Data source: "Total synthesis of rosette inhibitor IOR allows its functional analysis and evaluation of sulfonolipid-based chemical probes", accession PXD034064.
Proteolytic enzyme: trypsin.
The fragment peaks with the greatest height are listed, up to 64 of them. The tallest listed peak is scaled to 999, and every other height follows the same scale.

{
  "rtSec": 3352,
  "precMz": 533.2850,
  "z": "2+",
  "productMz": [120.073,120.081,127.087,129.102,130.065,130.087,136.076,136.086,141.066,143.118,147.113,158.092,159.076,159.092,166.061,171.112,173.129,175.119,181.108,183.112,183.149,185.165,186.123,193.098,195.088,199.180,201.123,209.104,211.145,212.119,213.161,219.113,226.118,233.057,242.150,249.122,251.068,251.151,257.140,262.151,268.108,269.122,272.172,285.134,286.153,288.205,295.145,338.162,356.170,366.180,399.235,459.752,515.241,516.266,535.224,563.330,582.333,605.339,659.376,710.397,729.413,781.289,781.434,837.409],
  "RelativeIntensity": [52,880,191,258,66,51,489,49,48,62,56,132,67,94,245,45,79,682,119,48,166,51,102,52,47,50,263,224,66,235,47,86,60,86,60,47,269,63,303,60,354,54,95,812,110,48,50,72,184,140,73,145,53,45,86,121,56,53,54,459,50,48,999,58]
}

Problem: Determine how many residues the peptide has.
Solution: Residues: 8.

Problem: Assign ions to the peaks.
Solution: y1 = 175.119, y4 = 563.330, y5 = 710.397, y6 = 781.434, y7 2+ = 459.752, b2 = 285.134, b3 = 356.170, y1-NH3 = 158.092, y2-NH3 = 286.153, y3-NH3 = 399.235, b3-H2O = 338.162, a2 = 257.140, int HA-CO = 181.108, int HA = 209.104, int AF = 219.113, int LQ = 242.150, int FF = 295.145, int AFF = 366.180, immonium F = 120.081

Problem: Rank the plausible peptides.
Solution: FHAFFLQR
Chance of being right: 0.99

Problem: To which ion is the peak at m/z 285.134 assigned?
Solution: For m/z 285.134, the assignment is b2: the first 2 residues (FH), charge 1+.

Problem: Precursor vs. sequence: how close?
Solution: Taking 533.2851 as the calculated m/z, the error equals -0.1 ppm.